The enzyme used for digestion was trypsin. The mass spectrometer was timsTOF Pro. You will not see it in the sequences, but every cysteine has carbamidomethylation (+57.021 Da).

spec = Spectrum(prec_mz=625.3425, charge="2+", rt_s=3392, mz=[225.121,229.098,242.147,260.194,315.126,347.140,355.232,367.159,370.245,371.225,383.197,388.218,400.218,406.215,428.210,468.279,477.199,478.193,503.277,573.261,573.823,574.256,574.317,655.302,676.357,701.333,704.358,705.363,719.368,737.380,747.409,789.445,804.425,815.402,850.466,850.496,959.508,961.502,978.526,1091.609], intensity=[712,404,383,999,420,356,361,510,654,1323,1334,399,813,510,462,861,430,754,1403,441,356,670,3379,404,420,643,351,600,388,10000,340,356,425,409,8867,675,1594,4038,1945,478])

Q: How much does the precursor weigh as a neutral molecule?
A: 1248.670 Da, the result of (m/z minus 1.00728) times 2.

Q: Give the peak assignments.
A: 260.194 [y2], 503.277 [y4], 574.317 [y5], 737.380 [y6], 850.466 [y7], 978.526 [y8], 1091.609 [y9], 400.218 [b4], 676.357 [b6], 747.409 [b7], 370.245 [y3-H2O], 371.225 [y3-NH3], 719.368 [y6-H2O], 961.502 [y8-NH3], 383.197 [b4-NH3], 242.147 [int. LQ], 315.126 [int. ADQ], 355.232 [int. LQL], 428.210 [int. ADQL], 478.193 [int. YADQ]

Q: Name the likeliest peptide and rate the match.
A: SALQLYADQLK
Assignment confidence: confident, 99%

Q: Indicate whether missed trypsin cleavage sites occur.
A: None present.

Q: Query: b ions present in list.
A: b4, b6 and b7.

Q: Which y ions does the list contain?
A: y2, y4, y5, y6, y7, y8 and y9.